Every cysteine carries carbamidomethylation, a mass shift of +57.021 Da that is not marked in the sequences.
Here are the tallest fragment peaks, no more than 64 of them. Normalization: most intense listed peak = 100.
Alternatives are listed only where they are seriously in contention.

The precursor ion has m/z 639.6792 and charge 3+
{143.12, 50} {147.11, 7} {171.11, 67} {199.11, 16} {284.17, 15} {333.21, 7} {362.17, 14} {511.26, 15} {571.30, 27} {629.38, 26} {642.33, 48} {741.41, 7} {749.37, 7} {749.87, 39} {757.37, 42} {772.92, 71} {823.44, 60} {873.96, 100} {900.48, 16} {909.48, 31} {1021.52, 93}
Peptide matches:
* VATTGDDAREGLTAIISVK [90%]
Chemical formula: C81H141N23O30
Calculated mass: 1916.0215 Da
Error: -3.0 ppm
Backbone bonds with an ion: 7 of 18
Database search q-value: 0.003
Neutral mass: 1916.016 Da
Explained peaks: y17²⁺ 873.96; y15²⁺ 772.92; b2 171.11; y16²⁺ 823.44; a2 143.12; y18²⁺ 909.48; y12²⁺ 629.38; y18-H2O²⁺ 900.48; y1 147.11; y3 333.21

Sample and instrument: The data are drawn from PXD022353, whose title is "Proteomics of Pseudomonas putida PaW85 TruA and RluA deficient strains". The sample under study is from Pseudomonas putida KT2440. Sample conditions: strain: PaW85 (KT2440 isogenic); material: whole cells; genotype: truA deletion; medium: M9 glucose + casamino acids; time: mid-log phase. Cleaved with trypsin. The instrument was LTQ Orbitrap XL.